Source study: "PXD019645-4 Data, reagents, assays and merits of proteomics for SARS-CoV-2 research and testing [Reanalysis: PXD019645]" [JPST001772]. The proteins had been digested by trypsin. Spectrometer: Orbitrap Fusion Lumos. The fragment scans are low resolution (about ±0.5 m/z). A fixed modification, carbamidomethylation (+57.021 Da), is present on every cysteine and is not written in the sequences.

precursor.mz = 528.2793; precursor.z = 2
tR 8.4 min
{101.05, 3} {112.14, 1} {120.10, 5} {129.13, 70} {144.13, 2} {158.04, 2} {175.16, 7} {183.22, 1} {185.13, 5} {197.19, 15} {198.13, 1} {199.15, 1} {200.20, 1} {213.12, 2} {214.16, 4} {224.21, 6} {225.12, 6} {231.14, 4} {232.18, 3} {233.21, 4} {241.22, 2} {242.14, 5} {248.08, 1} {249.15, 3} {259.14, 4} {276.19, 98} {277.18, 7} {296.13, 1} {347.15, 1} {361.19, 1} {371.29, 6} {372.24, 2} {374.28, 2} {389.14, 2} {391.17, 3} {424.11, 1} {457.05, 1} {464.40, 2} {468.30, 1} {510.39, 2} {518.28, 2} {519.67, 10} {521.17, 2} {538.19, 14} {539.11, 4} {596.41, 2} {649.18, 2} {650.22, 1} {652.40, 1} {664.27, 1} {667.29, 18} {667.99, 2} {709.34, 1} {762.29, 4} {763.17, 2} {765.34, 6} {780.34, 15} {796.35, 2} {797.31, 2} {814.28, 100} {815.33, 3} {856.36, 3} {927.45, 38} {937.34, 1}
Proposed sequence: KLFEFDTR, 0.99
Elemental formula: C49H74N12O14; Mass error: -0.7 ppm; Bond coverage: 7 of 7
Ions assigned: 101.05 -> a1 | 120.10 -> Imm-F | 175.16 -> y1 | 214.16 -> a2 | 224.21 -> b2-H2O | 242.14 -> b2 | 259.14 -> y2-NH3 | 276.19 -> y2 | 371.29 -> b3-H2O | 389.14 -> b3 | 391.17 -> y3 | 518.28 -> b4 | 521.17 -> y4-NH3 | 538.19 -> y4 | 539.11 -> y4 M+1 | 649.18 -> y5-H2O | 667.29 -> y5 | 762.29 -> b6-H2O | 763.17 -> b6-H2O M+1 | 780.34 -> b6 | 796.35 -> y6-H2O | 814.28 -> y6 | 815.33 -> y6 M+1 | 927.45 -> y7